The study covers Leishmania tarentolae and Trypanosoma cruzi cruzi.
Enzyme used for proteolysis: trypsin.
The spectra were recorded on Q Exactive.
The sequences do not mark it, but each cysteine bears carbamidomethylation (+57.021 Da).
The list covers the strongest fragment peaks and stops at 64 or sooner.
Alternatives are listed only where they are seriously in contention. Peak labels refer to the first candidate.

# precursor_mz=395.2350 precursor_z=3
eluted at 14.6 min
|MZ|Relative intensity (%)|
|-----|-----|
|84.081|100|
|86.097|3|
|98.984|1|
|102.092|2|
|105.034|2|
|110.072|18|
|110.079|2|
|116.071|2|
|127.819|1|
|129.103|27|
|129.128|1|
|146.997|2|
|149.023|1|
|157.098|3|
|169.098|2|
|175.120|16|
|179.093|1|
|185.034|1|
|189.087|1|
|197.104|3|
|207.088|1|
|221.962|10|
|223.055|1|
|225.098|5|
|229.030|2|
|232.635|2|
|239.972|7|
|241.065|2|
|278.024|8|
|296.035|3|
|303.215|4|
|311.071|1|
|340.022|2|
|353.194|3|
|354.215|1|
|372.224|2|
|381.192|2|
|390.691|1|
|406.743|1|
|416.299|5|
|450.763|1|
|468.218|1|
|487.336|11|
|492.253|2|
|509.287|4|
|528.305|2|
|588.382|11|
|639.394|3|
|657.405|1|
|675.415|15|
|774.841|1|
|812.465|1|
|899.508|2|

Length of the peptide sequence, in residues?
Length: 11 residues.

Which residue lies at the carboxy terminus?
R (arginine).

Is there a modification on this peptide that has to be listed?
No, none to report.

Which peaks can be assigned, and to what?
175.120 = y(1); 303.215 = y(2); 416.299 = y(3); 487.336 = y(4); 588.382 = y(5); 675.415 = y(6); 812.465 = y(7); 406.743 = y(7)++; 899.508 = y(8); 528.305 = y(10)++; 372.224 = b(4); 509.287 = b(5); 657.405 = y(6)-H2O; 169.098 = b(2)-NH3; 354.215 = b(4)-H2O; 492.253 = b(5)-NH3; 84.081 = Imm-K-NH3; 86.097 = Imm-L/I; 110.072 = Imm-H

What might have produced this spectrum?
KGVSHSTAIKR
Est. probability: 99%
Competing matches: none close

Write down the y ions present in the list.
y1, y2, y3, y4, y5, y6, y7, y8 and y10.

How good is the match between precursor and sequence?
A theoretical m/z of 395.2350 puts the error at -0.1 ppm.